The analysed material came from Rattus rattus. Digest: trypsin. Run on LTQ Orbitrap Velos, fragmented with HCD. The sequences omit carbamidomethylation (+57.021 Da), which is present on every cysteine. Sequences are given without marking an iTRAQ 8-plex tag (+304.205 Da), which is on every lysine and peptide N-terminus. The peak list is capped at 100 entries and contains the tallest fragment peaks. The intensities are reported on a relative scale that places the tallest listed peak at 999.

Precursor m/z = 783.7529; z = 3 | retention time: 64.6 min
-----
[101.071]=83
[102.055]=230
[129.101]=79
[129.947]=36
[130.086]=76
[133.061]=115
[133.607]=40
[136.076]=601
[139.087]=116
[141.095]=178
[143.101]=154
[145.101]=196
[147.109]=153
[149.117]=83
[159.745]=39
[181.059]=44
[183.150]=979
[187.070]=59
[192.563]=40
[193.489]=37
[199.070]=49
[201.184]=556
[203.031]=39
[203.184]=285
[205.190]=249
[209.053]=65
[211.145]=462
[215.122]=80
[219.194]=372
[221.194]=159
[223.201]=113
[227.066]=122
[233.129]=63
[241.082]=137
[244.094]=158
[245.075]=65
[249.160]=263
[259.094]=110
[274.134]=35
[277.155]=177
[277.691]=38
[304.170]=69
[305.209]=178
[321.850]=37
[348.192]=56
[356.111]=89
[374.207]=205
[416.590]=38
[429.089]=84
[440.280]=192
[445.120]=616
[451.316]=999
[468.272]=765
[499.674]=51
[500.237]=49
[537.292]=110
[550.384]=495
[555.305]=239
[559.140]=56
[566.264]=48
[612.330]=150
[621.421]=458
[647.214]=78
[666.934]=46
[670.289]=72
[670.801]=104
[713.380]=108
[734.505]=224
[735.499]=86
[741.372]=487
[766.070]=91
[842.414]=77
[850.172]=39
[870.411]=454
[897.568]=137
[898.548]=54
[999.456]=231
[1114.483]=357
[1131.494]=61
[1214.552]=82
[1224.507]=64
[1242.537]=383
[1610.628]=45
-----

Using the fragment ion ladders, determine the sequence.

The 3+ precursor ion, m/z 783.7529, has neutral mass 2348.237 Da.

Series: y; read from: C-terminus; start: water plus a proton (19.018):
y1 451.316: +432.298 = K(+304.21)
y2 550.384: +99.068 = V
y3 621.421: +71.037 = A
y4 734.505: +113.084 = L/I
y5 897.568: +163.063 = Y
Whole peptide (MH+) minus the last y ion: 1451.68 = a gap (residues unknown)

From the N-terminus, the b series, with one proton (1.007) as its origin:
b1 468.272: +467.265 = Y with the terminal +304.21
b2 555.305: +87.033 = S
b3 612.330: +57.025 = G
b4 741.372: +129.042 = E
b5 870.411: +129.039 = E
b6 999.456: +129.045 = E
b7 1114.483: +115.027 = D
b8 1242.537: +128.054 = Q

From b 1242.537, y 897.568 and the neutral mass: 210.15 = perhaps L/I + P (order unknown)

Putting the steps together: YSGEEEDQ<gap 210.15>YLAVK. This is not a full sequence. I and L are not distinguished.

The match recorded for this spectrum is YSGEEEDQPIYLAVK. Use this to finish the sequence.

210.15 = PI (calculated 210.137)
Whole peptide: calculated 2348.236 Da, measured 2348.237.

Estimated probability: 99%
Matched peaks: 451.316 = y1 | 550.384 = y2 | 621.421 = y3 | 734.505 = y4 | 897.568 = y5 | 468.272 = b1 | 555.305 = b2 | 612.330 = b3 | 741.372 = b4 | 870.411 = b5 | 999.456 = b6 | 1114.483 = b7 | 1242.537 = b8 | 537.292 = b2-18 | 440.280 = a1 | 713.380 = a4 | 842.414 = a5 | 1214.552 = a8 | 183.150 = PI-28 internal | 187.070 = GE internal | 211.145 = PI internal | 227.066 = ED-18 internal | 241.082 = EE-18 internal | 244.094 = DQ internal | 245.075 = ED internal | 249.160 = IY-28 internal | 259.094 = EE internal | 277.155 = IY internal | 348.192 = YLA internal | 374.207 = PIY internal | 101.071 = Imm-Q | 102.055 = Imm-E | 136.076 = Imm-Y | 305.209 = intact tag | 735.499 = y4 M+1